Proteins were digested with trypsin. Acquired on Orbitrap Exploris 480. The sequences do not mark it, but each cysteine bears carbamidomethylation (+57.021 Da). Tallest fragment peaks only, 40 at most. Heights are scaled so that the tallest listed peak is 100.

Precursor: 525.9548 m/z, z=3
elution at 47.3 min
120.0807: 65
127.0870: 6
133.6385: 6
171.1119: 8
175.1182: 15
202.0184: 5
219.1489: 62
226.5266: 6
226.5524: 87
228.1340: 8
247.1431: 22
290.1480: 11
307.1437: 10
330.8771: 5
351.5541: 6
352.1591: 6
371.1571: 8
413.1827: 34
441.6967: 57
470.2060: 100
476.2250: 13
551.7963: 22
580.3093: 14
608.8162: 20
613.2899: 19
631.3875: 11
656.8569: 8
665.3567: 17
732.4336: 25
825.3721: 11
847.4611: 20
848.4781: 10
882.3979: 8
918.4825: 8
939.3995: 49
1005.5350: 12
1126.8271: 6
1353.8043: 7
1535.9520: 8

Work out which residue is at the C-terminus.
K, that is, lysine.

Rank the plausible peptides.
FVLGGPSADTGLTGRK (confidence 99%)

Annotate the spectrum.
120.0807 is F immonium | 219.1489 is a2 | 732.4336 is y7 | 551.7963 is y11^2 | 247.1431 is b2 | 847.4611 is y8 | 608.8162 is y13^2 | 665.3567 is y14^2 | 580.3093 is y12^2 | 1005.5350 is y10 | 631.3875 is y6 | 371.1571 is int. PSAD | 228.1340 is int. LGG

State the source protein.
S-adenosylmethionine synthase (metK, A0A172T341, Fervidobacterium pennivorans), residues 242 to 257 (other genes whose proteins hold it: 1).

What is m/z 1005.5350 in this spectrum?
The peak at m/z 1005.5350 is y10: the last 10 residues (SADTGLTGRK), charge 1+.

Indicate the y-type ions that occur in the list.
y6, y7, y8, y10, y11, y12, y13 and y14.